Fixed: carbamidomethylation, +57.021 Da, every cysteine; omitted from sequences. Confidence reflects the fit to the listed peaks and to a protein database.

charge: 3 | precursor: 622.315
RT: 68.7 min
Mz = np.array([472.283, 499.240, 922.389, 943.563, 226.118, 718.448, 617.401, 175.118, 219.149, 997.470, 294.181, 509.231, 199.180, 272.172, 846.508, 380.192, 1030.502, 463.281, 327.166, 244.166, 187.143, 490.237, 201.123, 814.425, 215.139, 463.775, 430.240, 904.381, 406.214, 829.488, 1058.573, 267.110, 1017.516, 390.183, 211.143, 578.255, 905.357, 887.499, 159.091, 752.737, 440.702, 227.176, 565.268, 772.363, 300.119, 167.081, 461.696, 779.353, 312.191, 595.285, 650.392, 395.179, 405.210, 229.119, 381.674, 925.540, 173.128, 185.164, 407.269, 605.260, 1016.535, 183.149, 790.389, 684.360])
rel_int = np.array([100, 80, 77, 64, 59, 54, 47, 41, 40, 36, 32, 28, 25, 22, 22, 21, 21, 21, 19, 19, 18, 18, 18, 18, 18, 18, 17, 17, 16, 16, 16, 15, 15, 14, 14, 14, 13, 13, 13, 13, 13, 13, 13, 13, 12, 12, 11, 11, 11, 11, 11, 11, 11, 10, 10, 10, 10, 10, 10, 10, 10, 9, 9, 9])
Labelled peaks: 294.181 y2 +FK; 407.269 y3 +I; 617.401 y5 +PL; 718.448 y6 +T; 846.508 y7 +Q; 943.563 y8 +P; 472.283 y8^2+; 380.192 b3 +LEH; 509.231 b4 +E; 922.389 b8; 461.696 b8^2+; 829.488 y7-17; 463.281 y8-18^2+; 463.775 y8-17^2+; 395.179 b7-18^2+; 904.381 b8-18; 905.357 b8-17; 215.139 a2; 183.149 int PL-28; 199.180 int LI-28; 211.143 int PL; 226.118 int PQ; 227.176 int LI; 267.110 int EH; 300.119 int PSD; 312.191 int TPL; 327.166 int PQT
Ranked matches: {"LEHENPSDPQTPLIFK": 0.99}
PTMs: none
Formula: C84H129N21O27
Theoretical neutral mass: 1863.9367 Da
Bond coverage: 8 of 15
Observed mass: 1863.923 Da
Residues the ladder does not order: L1-H3, N5-D8, P12-L13, F15-K16

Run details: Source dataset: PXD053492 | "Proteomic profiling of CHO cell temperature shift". The sample under study is from Cricetulus griseus. Conditions of this sample: strain: CHO-K1 (monoclonal antibody producing); material: cells; medium: SFM-II; treatment: temperature shift to 31 °C. Peptides were generated by digestion with trypsin. For these measurements the instrument was Orbitrap Eclipse and fragmentation was done by HCD.